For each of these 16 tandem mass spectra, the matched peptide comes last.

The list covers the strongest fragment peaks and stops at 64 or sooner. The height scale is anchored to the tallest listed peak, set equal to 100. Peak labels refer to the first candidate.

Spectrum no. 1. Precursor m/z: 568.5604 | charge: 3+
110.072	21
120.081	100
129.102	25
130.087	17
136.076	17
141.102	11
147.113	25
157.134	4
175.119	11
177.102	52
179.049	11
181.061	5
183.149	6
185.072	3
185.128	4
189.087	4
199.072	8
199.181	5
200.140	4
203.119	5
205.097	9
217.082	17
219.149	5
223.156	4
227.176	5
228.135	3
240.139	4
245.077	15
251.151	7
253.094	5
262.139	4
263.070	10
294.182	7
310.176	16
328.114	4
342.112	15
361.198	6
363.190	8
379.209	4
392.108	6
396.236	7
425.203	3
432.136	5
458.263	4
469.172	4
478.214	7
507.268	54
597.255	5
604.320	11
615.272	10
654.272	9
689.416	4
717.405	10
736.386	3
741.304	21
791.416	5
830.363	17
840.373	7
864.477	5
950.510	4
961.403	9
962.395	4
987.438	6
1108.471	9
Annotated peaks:
imm F 120.081
a2+ 177.102
y1+ 147.113
y1-H2O+ 129.102
imm H 110.072
y7+ 830.363
y1-NH3+ 130.087
internal-DT 217.082
internal-DE 245.077
y5+ 615.272
internal-M(ox)D 263.070
y9+ 1108.471
y8+ 961.403
b2+ 205.097
y3+ 363.190
internal-DT-H2O 199.072
y4+ 478.214
internal-HD 253.094
y2+ 262.139
internal-DT-CO 189.087
Candidates:
- GFM(ox)DEFMSQHDTDK	near certain

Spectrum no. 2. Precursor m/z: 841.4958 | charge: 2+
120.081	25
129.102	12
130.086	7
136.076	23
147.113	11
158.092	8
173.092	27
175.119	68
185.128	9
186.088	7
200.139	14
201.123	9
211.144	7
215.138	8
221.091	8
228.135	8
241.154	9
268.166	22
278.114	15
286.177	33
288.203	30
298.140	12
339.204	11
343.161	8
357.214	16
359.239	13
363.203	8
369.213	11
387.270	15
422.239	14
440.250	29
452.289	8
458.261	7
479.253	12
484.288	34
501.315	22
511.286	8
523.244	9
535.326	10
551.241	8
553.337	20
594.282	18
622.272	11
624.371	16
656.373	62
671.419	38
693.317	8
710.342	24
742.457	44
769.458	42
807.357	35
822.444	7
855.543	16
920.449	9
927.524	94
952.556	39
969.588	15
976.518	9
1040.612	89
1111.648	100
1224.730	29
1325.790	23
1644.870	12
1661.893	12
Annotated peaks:
y11+ 1111.648
y9+ 927.524
y10+ 1040.612
y1+ 175.119
y6+ 656.373
y7+ 769.458
b3+ 286.177
y12+ 1224.730
b5-H2O+ 440.250
b2+ 173.092
y13+ 1325.790
b3-H2O+ 268.166
b6-H2O+ 553.337
b4+ 357.214
b7-H2O+ 624.371
y3+ 359.239
internal-PAE 298.140
b4-H2O+ 339.204
internal-SALP 369.213
internal-AL 185.128
internal-LS 201.123
y1-NH3+ 158.092
internal-TL 215.138
b5+ 458.261
internal-LP 211.144
Candidates:
- TALATLALSALPAEIAR	near certain

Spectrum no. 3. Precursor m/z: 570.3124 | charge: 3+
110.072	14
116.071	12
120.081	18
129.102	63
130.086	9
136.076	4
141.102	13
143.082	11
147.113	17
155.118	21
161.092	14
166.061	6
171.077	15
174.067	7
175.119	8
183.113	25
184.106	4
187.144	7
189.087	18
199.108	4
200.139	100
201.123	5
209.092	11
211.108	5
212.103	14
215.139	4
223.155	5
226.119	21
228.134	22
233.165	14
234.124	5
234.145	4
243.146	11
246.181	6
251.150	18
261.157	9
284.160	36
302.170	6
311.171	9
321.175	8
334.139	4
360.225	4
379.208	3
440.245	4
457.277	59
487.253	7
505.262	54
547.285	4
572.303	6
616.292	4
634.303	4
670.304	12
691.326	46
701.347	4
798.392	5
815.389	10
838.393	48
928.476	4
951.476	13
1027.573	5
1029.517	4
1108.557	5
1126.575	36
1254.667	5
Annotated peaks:
a2+ 200.139
y1-H2O+ 129.102
y4+ 457.277
y10+ 1126.575
b2+ 228.134
y1+ 147.113
internal-PTINED 670.304
y7+ 815.389
y1-NH3+ 130.086
internal-PNV 311.171
y2+ 246.181
y5+ 572.303
b2-NH3+ 211.108
y11+ 1254.667
y10-H2O+ 1108.557
y9+ 1029.517
y8+ 928.476
y3+ 360.225
y6+ 701.347
Candidates:
- NIINKPTINEDPNVK	near certain

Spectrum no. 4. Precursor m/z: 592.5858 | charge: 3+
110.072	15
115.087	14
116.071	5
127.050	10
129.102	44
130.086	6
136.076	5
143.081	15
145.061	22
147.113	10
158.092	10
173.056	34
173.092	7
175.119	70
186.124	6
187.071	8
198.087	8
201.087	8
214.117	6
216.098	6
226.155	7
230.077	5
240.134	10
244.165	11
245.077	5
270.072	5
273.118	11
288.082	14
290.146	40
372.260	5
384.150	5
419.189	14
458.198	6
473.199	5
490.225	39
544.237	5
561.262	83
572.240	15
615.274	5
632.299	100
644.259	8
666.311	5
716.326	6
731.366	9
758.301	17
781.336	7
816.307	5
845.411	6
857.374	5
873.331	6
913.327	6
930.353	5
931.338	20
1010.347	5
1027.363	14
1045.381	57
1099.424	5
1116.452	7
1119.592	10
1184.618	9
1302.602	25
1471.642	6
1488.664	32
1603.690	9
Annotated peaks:
y6+ 632.299
y5+ 561.262
y1+ 175.119
b10+ 1045.381
y2+ 290.146
y4+ 490.225
b2+ 173.056
y14+ 1488.664
y12+ 1302.602
a2+ 145.061
b9+ 931.338
internal-AA 143.081
y3+ 419.189
b10-H2O+ 1027.363
internal-AA-CO 115.087
b3+ 288.082
y2-NH3+ 273.118
y1-NH3+ 158.092
y15+ 1603.690
y7+ 731.366
internal-AE 201.087
internal-GE 187.071
internal-AE-CO 173.092
internal-GRED 458.198
internal-NV-CO 186.124
y13++ 716.326
y14-NH3+ 1471.642
internal-NV 214.117
y8+ 845.411
b9-H2O+ 913.327
internal-DN 230.077
y4-NH3+ 473.199
y5-NH3+ 544.237
y6-NH3+ 615.274
internal-ED 245.077
b8+ 816.307
b3-H2O+ 270.072
Candidates:
- DGDGEGREDNVAAAEDR	near certain

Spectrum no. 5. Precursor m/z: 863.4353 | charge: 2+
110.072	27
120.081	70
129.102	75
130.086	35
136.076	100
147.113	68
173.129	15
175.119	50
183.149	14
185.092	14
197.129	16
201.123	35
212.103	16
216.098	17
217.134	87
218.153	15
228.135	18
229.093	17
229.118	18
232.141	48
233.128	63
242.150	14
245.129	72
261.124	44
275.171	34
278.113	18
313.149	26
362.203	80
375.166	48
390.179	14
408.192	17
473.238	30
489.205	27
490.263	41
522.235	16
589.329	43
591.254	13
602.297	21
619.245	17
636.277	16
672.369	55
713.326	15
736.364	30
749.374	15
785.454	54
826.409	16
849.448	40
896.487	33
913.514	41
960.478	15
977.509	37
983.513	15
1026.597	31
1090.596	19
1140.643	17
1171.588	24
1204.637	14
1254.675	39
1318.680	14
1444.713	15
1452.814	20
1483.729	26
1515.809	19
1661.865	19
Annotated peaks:
imm Y 136.076
a2+ 217.134
y4+ 362.203
y1-H2O+ 129.102
b2+ 245.129
imm F 120.081
y1+ 147.113
internal-PY-CO 233.128
y7-CH4SO+ 672.369
y8-CH4SO+ 785.454
internal-PYN 375.166
internal-PY 261.124
y6+ 589.329
y9-CH4SO+ 913.514
y5+ 490.263
y8+ 849.448
y12-CH4SO+ 1254.675
y9+ 977.509
y2-NH3+ 201.123
y1-NH3+ 130.086
y3+ 275.171
y10-CH4SO+ 1026.597
y7+ 736.364
y5-NH3+ 473.238
internal-PYNNL 602.297
y10+ 1090.596
internal-YN 278.113
internal-NL 228.135
b3+ 408.192
y11-CH4SO+ 1140.643
internal-NN 229.093
b5-NH3+ 619.245
internal-QS 216.098
b5+ 636.277
b4+ 522.235
b13-CH4SO+ 1444.713
y2+ 218.153
y9-NH3+ 960.478
b3-H2O+ 390.179
y11+ 1204.637
y12+ 1318.680
internal-LQ 242.150
Candidates:
- FPYNNLQLM(ox)VQSGAK	near certain

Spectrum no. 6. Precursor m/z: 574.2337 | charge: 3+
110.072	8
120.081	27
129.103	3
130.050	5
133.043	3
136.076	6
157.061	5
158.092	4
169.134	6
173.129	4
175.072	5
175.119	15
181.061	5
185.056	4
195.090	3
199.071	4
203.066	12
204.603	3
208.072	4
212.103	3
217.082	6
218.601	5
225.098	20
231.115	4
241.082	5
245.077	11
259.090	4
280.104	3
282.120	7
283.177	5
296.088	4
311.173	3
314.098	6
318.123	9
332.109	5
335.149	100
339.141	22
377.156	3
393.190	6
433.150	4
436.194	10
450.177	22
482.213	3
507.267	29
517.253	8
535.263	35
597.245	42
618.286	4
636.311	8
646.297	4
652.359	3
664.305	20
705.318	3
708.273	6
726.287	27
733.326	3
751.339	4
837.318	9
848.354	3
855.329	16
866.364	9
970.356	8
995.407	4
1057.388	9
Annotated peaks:
y2+ 335.149
y4+ 597.245
b6+ 535.263
a6+ 507.267
imm F 120.081
y5+ 726.287
y3+ 450.177
b4+ 339.141
b2+ 225.098
b7+ 664.305
y6+ 855.329
y1+ 175.119
internal-SD 203.066
internal-DE 245.077
b5+ 436.194
b9+ 866.364
y8+ 1057.388
y6-H2O+ 837.318
y2-NH3+ 318.123
a7+ 636.311
imm H 110.072
y7+ 970.356
b6-H2O+ 517.253
b3+ 282.120
internal-ESD-H2O 314.098
y5-H2O+ 708.273
y3-NH3++ 217.082
internal-ESD 332.109
b5++ 218.601
internal-SD-CO 175.072
b10+ 995.407
internal-SD-H2O 185.056
y1-NH3+ 158.092
b8+ 751.339
y3-NH3+ 433.150
b7-H2O+ 646.297
internal-GGP 212.103
b9-H2O+ 848.354
b8-H2O+ 733.326
internal-GGPV 311.173
imm C(cam) 133.043
Candidates:
- SHGGPVESDEEFDC(cam)R	near certain

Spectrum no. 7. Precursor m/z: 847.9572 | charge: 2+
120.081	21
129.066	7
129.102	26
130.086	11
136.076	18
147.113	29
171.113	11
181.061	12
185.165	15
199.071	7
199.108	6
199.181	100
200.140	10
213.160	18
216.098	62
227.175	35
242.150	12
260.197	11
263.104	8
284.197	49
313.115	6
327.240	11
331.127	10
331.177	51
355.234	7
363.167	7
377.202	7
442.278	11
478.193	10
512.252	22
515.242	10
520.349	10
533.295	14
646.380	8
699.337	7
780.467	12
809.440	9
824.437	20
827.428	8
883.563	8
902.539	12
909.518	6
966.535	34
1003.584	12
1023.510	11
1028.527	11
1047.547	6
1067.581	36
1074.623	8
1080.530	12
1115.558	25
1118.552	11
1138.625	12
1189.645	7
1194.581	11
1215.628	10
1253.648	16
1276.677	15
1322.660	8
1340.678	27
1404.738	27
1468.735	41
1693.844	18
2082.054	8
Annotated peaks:
a2+ 199.181
internal-GAS 216.098
b3+ 284.197
y14+ 1468.735
y9+ 1067.581
b2+ 227.175
y8+ 966.535
y1+ 147.113
y12+ 1340.678
y14-CH4SO+ 1404.738
y1-H2O+ 129.102
imm F 120.081
y11+ 1253.648
y12-CH4SO+ 1276.677
internal-IGA 242.150
y9-CH4SO+ 1003.584
y10+ 1138.625
y8-CH4SO+ 902.539
y6+ 780.467
internal-IG 171.113
y1-NH3+ 130.086
a4+ 327.240
y2+ 260.197
b11+ 1028.527
y4+ 520.349
internal-GASD 331.127
y10-CH4SO+ 1074.623
y12-H2O+ 1322.660
y11-CH4SO+ 1189.645
internal-GA 129.066
b4+ 355.234
y7+ 909.518
Candidates:
- IIGASDATGELM(ox)FLIK	near certain

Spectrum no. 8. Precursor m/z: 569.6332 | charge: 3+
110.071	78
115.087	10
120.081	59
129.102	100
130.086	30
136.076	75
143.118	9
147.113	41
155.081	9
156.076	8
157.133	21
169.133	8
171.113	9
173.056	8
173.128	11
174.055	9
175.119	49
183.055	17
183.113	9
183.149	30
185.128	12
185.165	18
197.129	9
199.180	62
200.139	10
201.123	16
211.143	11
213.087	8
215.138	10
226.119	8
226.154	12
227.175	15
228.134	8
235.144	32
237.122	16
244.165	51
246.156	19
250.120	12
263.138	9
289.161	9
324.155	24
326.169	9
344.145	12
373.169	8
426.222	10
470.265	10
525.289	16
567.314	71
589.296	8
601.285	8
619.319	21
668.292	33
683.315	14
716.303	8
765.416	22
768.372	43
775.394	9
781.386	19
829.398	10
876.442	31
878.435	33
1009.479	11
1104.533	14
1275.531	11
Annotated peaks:
y1-H2O+ 129.102
y5+ 567.314
a2+ 199.180
y2+ 244.165
y1+ 147.113
y1-NH3+ 130.086
internal-PPE 324.155
y7+ 765.416
b11++ 619.319
b2+ 227.175
y2-H2O+ 226.154
internal-LDD 344.145
y9+ 1009.479
y4+ 470.265
y6-NH3++ 326.169
internal-KED 373.169
Candidates:
- LLDDIKEDPTPPEPK	near certain

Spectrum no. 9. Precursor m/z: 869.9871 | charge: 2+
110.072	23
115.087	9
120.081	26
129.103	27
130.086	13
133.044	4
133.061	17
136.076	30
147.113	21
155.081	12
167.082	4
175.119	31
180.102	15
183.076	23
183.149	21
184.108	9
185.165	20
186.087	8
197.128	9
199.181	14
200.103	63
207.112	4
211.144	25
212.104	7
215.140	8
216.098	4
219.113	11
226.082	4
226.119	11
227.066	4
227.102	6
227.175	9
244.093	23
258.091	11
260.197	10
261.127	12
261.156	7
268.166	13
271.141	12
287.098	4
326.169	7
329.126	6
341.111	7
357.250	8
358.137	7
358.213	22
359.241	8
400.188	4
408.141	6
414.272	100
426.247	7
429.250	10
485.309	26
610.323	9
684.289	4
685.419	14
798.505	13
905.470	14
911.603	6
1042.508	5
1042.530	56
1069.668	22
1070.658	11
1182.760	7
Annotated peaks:
y4+ 414.272
b2+ 200.103
y1-H2O+ 129.103
y5+ 485.309
b2-NH3+ 183.076
y11+ 1069.668
y1+ 147.113
y7+ 685.419
y8+ 798.505
y1-NH3+ 130.086
internal-PGL 268.166
b3+ 271.141
internal-APG 226.119
y2+ 260.197
internal-ANGD 358.137
y12+ 1182.760
y9+ 911.603
internal-NGD 287.098
Candidates:
- AQANGDIGTIISLAPGLK	near certain

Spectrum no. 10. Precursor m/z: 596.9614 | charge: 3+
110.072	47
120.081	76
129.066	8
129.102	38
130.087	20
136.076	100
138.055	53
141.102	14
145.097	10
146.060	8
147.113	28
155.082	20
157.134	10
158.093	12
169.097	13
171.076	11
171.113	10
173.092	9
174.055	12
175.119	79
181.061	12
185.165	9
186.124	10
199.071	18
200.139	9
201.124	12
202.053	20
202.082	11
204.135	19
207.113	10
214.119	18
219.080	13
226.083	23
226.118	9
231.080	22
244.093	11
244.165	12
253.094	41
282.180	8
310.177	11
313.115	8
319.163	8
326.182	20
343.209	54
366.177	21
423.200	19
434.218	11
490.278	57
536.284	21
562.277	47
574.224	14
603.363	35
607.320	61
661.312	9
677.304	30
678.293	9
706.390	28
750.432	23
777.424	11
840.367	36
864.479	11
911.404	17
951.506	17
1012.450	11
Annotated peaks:
imm Y 136.076
y1+ 175.119
b6+ 607.320
y4+ 562.277
imm H 110.072
b2+ 253.094
y6+ 840.367
y5+ 677.304
b7+ 706.390
b5+ 536.284
b3+ 366.177
internal-AT-H2O 155.082
b4+ 423.200
y7+ 911.404
y1-NH3+ 158.093
y3+ 434.218
b8+ 777.424
internal-DQ 244.093
y8+ 1012.450
internal-AT-CO 145.097
internal-LG 171.113
internal-AT 173.092
Candidates:
- DHLGLAVATAYDQC(cam)VR	near certain

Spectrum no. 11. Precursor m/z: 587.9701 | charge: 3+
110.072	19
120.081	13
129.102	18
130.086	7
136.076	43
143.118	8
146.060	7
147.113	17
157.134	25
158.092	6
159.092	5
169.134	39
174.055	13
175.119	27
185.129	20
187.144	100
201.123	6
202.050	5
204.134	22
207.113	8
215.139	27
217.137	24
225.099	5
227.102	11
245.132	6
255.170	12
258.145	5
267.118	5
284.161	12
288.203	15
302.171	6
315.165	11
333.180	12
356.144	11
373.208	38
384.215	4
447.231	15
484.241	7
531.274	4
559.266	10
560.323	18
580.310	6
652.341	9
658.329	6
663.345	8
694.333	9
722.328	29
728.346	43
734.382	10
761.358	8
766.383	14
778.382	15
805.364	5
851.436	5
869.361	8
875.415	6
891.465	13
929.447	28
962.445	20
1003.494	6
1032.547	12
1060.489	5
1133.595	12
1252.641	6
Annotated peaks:
imm Y 136.076
y1+ 175.119
a2+ 157.134
b2+ 185.129
imm H 110.072
y7-H2O++ 447.231
y2+ 288.203
y10-CH4SO+ 1133.595
y9-CH4SO+ 1032.547
y6-CH4SO+ 734.382
y5-CH4SO+ 663.345
y4+ 580.310
y1-NH3+ 158.092
b9+ 851.436
Candidates:
- IAVGSHTGQLAM(ox)YELR	very likely

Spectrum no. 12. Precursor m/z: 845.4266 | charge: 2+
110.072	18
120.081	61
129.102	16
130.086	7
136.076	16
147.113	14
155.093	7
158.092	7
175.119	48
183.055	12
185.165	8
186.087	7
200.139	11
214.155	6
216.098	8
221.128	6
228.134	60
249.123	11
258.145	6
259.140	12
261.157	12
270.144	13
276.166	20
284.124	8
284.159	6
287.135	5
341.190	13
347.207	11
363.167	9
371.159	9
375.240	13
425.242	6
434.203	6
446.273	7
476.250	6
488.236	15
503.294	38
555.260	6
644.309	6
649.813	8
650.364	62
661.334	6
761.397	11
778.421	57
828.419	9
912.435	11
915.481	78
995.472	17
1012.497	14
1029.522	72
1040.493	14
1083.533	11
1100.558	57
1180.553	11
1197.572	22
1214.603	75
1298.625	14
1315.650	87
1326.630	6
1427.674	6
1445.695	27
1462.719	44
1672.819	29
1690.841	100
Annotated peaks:
y12+ 1315.650
y8+ 915.481
y11+ 1214.603
y9+ 1029.522
y6+ 650.364
imm F 120.081
b3+ 228.134
y7+ 778.421
y10+ 1100.558
y1+ 175.119
y13+ 1462.719
y5+ 503.294
y13-NH3+ 1445.695
y11-NH3+ 1197.572
y2+ 276.166
imm H 110.072
b10+ 1040.493
y12-NH3+ 1298.625
y9-NH3+ 1012.497
y2-NH3+ 259.140
y7-NH3+ 761.397
a3+ 200.139
internal-FT 249.123
b9+ 912.435
y10-NH3+ 1083.533
internal-FTN 363.167
internal-TN 216.098
y12-NH3++ 649.813
y4+ 446.273
internal-NA 186.087
y1-NH3+ 158.092
b7+ 661.334
internal-FT-CO 221.128
b5+ 476.250
b7-NH3+ 644.309
internal-FTNA 434.203
internal-TNA 287.135
Candidates:
- GGIFTNANHQFGAVTR	near certain

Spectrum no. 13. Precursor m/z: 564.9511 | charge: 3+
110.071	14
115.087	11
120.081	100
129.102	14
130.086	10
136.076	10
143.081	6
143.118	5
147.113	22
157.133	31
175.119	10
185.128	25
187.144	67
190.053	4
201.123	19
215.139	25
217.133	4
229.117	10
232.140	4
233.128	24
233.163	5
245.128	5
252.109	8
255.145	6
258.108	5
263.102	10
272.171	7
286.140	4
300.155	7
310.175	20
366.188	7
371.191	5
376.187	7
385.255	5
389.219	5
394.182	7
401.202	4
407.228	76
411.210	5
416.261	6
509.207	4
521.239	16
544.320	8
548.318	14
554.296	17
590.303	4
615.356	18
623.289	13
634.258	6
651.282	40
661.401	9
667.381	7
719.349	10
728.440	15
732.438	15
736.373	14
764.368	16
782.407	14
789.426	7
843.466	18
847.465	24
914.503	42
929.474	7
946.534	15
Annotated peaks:
imm F 120.081
y3+ 407.228
b6+ 651.282
y1+ 147.113
y2+ 310.175
y4+ 554.296
b7+ 764.368
y6+ 782.407
y1-H2O+ 129.102
a7+ 736.373
imm H 110.071
a6+ 623.289
a2+ 115.087
imm Y 136.076
y1-NH3+ 130.086
y5+ 667.381
a4+ 366.188
y7+ 929.474
b4+ 394.182
internal-LFD 376.187
b6-NH3+ 634.258
b2+ 143.081
internal-QEL 371.191
y3-H2O+ 389.219
internal-NHQE 509.207
Candidates:
- AANHQELFDLFPYK	near certain

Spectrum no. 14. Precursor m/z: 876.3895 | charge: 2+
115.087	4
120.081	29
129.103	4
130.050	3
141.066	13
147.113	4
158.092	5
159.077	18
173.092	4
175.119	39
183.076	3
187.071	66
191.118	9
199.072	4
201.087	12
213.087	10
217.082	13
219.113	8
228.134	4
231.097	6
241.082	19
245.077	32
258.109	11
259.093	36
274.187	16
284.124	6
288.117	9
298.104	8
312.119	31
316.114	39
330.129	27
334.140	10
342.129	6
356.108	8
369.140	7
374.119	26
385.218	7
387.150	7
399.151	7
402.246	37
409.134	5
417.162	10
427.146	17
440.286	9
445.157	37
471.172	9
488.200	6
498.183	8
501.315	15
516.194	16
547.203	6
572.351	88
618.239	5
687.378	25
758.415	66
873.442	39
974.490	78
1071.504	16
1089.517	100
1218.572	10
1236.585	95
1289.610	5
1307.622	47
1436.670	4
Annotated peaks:
y10+ 1089.517
y11+ 1236.585
y5+ 572.351
y9+ 974.490
b2+ 187.071
y7+ 758.415
y12+ 1307.622
b3+ 316.114
y8+ 873.442
y1+ 175.119
y3+ 402.246
b4+ 445.157
internal-EE 259.093
internal-DE 245.077
internal-EEA-H2O 312.119
imm F 120.081
internal-EEA 330.129
internal-DEE 374.119
y6+ 687.378
internal-EE-H2O 241.082
a2+ 159.077
b4-H2O+ 427.146
y2+ 274.187
y10-H2O+ 1071.504
b5+ 516.194
y4+ 501.315
internal-DT 217.082
internal-EA 201.087
internal-ADA 258.109
y11-H2O+ 1218.572
internal-AFD 334.140
a4+ 417.162
a3+ 288.117
internal-AF-CO 191.118
internal-AF 219.113
internal-DEE-H2O 356.108
b3-H2O+ 298.104
b5-H2O+ 498.183
y3-NH3+ 385.218
a5+ 488.200
internal-EE-CO 231.097
y1-NH3+ 158.092
y12-H2O+ 1289.610
internal-VQ 228.134
internal-EA-CO 173.092
y13+ 1436.670
internal-DT-H2O 199.072
internal-EA-H2O 183.076
Candidates:
- ADEEAFDTDADAVQVR	near certain

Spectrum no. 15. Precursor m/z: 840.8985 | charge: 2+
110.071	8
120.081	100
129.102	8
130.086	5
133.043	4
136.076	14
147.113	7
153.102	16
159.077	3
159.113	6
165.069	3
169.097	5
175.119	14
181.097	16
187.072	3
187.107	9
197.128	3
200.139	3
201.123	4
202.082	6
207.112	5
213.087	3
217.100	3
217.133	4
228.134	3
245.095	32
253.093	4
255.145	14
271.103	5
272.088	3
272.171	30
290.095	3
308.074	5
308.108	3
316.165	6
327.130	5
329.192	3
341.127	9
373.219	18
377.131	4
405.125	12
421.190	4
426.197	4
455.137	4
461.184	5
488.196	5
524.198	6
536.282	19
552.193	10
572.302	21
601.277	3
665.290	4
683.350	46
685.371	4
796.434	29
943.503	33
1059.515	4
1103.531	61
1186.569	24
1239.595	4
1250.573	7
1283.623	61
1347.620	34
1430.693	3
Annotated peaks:
imm F 120.081
y8+ 1103.531
y10-CH4SO+ 1283.623
y5+ 683.350
y10+ 1347.620
y7+ 943.503
internal-PM(ox) 245.095
y2+ 272.171
y6+ 796.434
y9-CH4SO+ 1186.569
y4+ 536.282
y3+ 373.219
y2-NH3+ 255.145
y1+ 175.119
imm Y 136.076
internal-PM(ox)C(cam) 405.125
internal-FPM(ox)C(cam) 552.193
b2+ 187.107
y9+ 1250.573
b3-H2O+ 316.165
a2+ 159.113
b2-H2O+ 169.097
internal-M(ox)C(cam) 308.074
imm C(cam) 133.043
internal-C(cam)FI 421.190
internal-PM(ox)-CO 217.100
internal-C(cam)F 308.108
y11-CH4SO+ 1430.693
Candidates:
- VSFPM(ox)C(cam)FIFYTPR	near certain

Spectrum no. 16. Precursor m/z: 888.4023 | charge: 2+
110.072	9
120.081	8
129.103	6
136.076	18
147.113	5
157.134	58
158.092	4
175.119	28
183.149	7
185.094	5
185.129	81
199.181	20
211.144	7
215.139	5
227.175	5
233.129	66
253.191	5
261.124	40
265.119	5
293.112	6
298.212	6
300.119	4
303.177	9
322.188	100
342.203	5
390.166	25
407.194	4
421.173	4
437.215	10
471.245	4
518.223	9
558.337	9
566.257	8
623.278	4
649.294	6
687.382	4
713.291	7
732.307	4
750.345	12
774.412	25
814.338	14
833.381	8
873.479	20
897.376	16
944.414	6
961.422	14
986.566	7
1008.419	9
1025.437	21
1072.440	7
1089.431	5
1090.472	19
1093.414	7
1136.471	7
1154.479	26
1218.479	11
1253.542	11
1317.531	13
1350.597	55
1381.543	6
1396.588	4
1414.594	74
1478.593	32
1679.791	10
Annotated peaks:
y2+ 322.188
b2+ 185.129
y11-CH4SO+ 1414.594
a2+ 157.134
y11+ 1478.593
y1+ 175.119
y9-CH4SO+ 1154.479
internal-PYE 390.166
y8-CH4SO+ 1025.437
imm Y 136.076
y7-CH4SO+ 897.376
y6+ 814.338
y6-CH4SO+ 750.345
y9+ 1218.479
y3+ 437.215
internal-PYEQ 518.223
imm F 120.081
y4+ 566.257
y5+ 713.291
b3+ 298.212
y5-CH4SO+ 649.294
y10+ 1381.543
y8+ 1089.431
y1-NH3+ 158.092
internal-YEQ 421.173
Candidates:
- ALLPYEQM(ox)TM(ox)EDFR	near certain

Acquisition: The study's record names Spodoptera frugiperda and Trichoplusia ni. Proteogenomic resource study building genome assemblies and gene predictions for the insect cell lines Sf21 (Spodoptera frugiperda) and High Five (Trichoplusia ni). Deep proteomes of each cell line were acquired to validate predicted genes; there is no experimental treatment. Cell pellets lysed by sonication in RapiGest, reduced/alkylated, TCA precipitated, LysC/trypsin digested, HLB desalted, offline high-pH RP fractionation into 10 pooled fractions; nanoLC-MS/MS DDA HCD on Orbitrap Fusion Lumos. Digestion of the proteins employed trypsin. Note that fragments of known charge are reported as if singly charged.